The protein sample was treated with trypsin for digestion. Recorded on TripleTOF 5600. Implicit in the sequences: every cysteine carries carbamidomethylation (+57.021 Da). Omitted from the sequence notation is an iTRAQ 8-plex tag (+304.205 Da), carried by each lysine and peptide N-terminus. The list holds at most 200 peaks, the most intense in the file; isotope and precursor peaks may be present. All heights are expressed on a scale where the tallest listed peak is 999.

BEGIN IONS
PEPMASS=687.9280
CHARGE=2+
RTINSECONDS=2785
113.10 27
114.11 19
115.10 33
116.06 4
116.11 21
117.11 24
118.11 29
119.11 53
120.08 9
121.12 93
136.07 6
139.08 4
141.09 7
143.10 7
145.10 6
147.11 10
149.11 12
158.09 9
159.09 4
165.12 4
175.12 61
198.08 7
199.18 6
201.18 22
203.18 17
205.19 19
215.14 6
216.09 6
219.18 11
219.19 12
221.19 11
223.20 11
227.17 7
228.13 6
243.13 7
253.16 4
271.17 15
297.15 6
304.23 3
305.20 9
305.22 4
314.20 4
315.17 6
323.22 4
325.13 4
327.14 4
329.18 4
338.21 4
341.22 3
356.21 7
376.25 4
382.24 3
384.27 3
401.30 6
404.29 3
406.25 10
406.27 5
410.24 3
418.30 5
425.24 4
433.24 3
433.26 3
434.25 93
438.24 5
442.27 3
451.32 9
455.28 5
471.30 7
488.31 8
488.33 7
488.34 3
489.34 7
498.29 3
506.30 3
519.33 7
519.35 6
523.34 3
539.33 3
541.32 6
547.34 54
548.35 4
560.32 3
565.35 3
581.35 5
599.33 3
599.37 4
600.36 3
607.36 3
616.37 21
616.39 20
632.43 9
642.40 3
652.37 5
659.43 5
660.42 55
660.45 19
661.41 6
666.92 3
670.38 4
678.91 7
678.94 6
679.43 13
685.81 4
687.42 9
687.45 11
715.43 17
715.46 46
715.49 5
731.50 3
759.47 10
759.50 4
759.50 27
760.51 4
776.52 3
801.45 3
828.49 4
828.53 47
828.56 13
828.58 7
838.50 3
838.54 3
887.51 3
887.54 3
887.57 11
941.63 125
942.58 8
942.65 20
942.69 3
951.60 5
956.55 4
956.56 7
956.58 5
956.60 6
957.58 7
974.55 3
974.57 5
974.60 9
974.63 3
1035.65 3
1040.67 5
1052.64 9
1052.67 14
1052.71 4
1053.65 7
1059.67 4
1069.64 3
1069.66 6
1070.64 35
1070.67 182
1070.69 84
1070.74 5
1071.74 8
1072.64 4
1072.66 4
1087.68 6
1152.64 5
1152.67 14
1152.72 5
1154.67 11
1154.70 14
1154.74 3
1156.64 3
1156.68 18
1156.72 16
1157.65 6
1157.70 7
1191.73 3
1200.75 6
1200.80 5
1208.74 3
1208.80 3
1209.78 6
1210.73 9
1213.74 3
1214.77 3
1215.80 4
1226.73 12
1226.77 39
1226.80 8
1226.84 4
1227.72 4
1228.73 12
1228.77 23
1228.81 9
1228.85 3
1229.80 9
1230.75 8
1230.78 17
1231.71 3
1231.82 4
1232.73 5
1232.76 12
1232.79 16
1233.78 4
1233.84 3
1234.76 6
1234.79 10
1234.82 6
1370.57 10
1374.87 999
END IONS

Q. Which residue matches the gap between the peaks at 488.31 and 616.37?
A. Delta = 128.06; match: glutamine (Q) (residue mass 128.06).

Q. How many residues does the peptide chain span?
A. Length: 9 residues.

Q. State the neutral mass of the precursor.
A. 1373.841 Da, calculated as (m/z − 1.00728) × 2.

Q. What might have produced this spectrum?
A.
  ELIVQSLLR | 99%

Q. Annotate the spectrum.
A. 488.31 -> y4; 616.37 -> y5; 715.46 -> y6; 828.53 -> y7; 941.63 -> y8; 434.25 -> b1; 547.34 -> b2; 660.42 -> b3; 759.50 -> b4; 887.54 -> b5; 974.57 -> b6; 1087.68 -> b7; 1200.75 -> b8; 271.17 -> y2-17; 384.27 -> y3-17; 471.30 -> y4-17; 406.25 -> y7-17^2; 956.58 -> b6-18; 1069.66 -> b7-18; 1070.64 -> b7-17; 519.35 -> a2; 632.43 -> a3; 731.50 -> a4; 1059.67 -> a7; 678.94 -> precursor-18^2; 679.43 -> precursor-17^2; 1374.87 -> precursor; 315.17 -> internal VQS; 329.18 -> internal QSL; 442.27 -> internal QSLL; 113.10 -> tag reporter; 114.11 -> tag reporter; 115.10 -> tag reporter; 116.11 -> tag reporter; 117.11 -> tag reporter; 118.11 -> tag reporter; 119.11 -> tag reporter; 121.12 -> tag reporter; 760.51 -> b4 13C

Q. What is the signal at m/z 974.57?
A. m/z 974.57 = b6; the first 6 residues (ELIVQS), charge 1+.

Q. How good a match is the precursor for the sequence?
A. A theoretical m/z of 687.9347 puts the error at -9.8 ppm.